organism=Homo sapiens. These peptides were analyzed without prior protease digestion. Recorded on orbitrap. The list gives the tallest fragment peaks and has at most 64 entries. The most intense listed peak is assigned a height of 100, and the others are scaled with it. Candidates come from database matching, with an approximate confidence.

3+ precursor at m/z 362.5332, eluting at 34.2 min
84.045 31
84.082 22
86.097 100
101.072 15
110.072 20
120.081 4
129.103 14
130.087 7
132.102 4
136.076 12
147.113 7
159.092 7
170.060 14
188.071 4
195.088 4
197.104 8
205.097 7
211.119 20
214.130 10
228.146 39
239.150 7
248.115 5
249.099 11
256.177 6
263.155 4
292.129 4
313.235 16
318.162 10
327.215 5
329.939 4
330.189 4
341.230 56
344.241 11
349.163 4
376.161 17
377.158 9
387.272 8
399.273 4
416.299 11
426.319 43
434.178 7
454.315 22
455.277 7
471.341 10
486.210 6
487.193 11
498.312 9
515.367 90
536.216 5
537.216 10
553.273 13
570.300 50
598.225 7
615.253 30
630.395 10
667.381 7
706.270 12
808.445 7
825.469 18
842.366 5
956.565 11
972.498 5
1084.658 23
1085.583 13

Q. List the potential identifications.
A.
1) ARILQQHGY (99%)

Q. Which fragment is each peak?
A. 84.045 (Imm-Q-NH3), 86.097 (Imm-L/I), 101.072 (Imm-Q), 110.072 (Imm-H), 136.076 (Imm-Y), 211.119 (b2-NH3), 228.146 (b2), 313.235 (a3), 341.230 (b3), 376.161 (y3), 426.319 (a4), 454.315 (b4), 486.210 (y4-H2O), 487.193 (y4-NH3), 615.253 (y5-NH3), 1085.583 (p)
Probably co-isolated: GRLQDVRLK (3+, m/z 362.22): 147.113 (y1), 214.130 (b2), 327.215 (b3), 416.299 (y3), 515.367 (y4), 570.300 (b5), 630.395 (y5), 825.469 (b7)